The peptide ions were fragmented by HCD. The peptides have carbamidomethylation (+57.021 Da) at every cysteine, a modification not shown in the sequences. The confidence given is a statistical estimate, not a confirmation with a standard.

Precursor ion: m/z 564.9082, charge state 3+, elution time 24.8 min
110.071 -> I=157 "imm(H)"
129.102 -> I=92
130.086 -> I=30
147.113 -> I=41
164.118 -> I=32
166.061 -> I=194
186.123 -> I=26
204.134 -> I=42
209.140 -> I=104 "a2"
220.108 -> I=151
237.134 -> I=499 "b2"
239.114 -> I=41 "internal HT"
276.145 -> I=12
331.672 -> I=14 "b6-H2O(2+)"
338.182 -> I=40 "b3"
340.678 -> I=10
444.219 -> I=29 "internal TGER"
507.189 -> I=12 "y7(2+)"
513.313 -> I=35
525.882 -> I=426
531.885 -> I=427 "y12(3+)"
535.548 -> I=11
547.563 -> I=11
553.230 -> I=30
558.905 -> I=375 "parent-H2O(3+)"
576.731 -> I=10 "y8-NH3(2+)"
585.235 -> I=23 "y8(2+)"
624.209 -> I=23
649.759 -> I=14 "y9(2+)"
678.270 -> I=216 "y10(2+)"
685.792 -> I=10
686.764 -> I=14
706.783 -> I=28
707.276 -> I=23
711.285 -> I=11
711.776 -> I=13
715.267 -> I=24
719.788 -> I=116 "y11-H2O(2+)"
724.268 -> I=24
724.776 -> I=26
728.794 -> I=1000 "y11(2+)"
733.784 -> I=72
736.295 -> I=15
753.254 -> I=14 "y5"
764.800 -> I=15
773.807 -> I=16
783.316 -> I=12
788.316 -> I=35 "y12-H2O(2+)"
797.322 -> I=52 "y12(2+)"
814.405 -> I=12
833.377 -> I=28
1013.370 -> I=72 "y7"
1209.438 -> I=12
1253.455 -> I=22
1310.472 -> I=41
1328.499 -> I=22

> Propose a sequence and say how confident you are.
1. VHTGERPYECREC - high, 90%